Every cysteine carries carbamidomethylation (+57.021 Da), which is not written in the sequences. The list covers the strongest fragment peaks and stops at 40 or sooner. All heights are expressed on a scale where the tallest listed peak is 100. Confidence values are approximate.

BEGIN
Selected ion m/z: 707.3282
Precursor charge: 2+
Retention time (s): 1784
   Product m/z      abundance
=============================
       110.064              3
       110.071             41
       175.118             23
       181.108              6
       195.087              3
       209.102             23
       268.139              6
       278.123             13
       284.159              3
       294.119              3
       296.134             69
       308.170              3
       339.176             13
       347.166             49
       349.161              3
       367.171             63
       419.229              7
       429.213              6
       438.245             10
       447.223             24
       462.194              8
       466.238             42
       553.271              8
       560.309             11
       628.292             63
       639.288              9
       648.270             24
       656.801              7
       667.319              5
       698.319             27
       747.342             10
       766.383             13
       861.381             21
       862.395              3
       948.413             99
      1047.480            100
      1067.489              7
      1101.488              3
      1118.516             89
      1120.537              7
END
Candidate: TGHAVSNVWDGDR
Confidence: almost certain
Runners-up: none in contention
Precursor mass error: -1.0 ppm
Explained intensity: 92%
Measured neutral mass: 1412.642 Da
Peak annotations: {"y1": 175.118, "y3": 347.166, "y4": 462.194, "y5": 648.270, "y6": 747.342, "y7": 861.381, "y8": 948.413, "y9": 1047.480, "y10": 1118.516, "y11(2+)": 628.292, "y12(2+)": 656.801, "b3": 296.134, "b4": 367.171, "b5": 466.238, "b6": 553.271, "b7": 667.319, "b8": 766.383, "b10": 1067.489, "y10-NH3": 1101.488, "b3-H2O": 278.123, "b4-H2O": 349.161, "a3": 268.139, "a4": 339.176, "a5": 438.245, "precursor-H2O(2+)": 698.319, "int(HA-CO)": 181.108, "int(GH)": 195.087, "int(HA)": 209.102, "int(HAV)": 308.170, "imm H": 110.071}

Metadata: Organism of origin: Homo sapiens. Fragment ions were generated by HCD.